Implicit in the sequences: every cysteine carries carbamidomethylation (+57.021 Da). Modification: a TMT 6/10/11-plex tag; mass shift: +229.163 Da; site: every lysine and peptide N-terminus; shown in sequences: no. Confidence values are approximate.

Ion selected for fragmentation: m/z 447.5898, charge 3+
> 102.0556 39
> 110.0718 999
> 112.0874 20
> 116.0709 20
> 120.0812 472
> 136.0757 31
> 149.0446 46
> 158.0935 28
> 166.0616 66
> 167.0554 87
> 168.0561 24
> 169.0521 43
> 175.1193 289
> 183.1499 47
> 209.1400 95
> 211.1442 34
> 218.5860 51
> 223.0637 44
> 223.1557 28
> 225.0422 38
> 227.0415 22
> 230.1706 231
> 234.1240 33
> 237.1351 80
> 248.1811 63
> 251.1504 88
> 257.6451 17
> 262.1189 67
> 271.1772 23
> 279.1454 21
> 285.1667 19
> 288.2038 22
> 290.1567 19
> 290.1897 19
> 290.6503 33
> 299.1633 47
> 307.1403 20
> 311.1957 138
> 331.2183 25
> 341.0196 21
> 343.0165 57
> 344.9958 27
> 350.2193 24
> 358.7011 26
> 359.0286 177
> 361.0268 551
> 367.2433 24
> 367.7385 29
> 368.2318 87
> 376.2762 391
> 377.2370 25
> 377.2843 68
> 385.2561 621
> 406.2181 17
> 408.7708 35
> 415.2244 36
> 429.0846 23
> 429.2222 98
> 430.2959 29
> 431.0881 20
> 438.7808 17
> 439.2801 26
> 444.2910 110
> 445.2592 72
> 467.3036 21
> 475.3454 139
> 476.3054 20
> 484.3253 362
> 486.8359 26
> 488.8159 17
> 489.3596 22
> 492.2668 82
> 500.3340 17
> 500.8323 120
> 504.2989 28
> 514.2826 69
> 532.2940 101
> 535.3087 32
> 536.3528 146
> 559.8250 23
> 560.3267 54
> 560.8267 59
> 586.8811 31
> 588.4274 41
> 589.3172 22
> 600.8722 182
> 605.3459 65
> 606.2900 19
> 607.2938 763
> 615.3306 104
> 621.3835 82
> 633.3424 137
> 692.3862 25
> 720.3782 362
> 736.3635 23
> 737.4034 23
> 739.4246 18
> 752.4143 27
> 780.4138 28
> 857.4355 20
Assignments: 175.1193 = y1 | 288.2038 = y2 | 385.2561 = y3 | 484.3253 = y4 | 621.3835 = y5 | 311.1957 = y5++ | 367.7385 = y6++ | 377.2370 = b1 | 492.2668 = b2 | 607.2938 = b3 | 720.3782 = b4 | 857.4355 = b5 | 429.2222 = b5++ | 158.0935 = y1-NH3 | 271.1772 = y2-NH3 | 367.2433 = y3-H2O | 368.2318 = y3-NH3 | 467.3036 = y4-NH3 | 692.3862 = a4 | 183.1499 = internal PI-CO | 209.1400 = internal HV-CO | 211.1442 = internal PI | 223.1557 = internal IH-CO | 237.1351 = internal HV | 251.1504 = internal IH | 350.2193 = internal IHV | 110.0718 = H immonium | 112.0874 = R-NH3 immonium | 120.0812 = F immonium | 230.1706 = intact tag
Candidates, best first: {"FN(deam)DIHVPIR": "firm, 99%"}
Mods: deamidation on N2 | Theoretical neutral mass: 1339.7451 Da | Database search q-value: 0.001 | Neutral mass: 1339.748 Da | Residues the ladder does not order: none

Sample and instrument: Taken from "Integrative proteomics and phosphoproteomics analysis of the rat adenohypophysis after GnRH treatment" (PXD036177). Sample source (organism): Rattus norvegicus. Experimental condition: material: adenohypophysis; multiplexed conditions: negative control and GnRH (gonadorelin) treated. The protein sample was treated with trypsin for digestion. Instrument and fragmentation method: Q Exactive HF, HCD.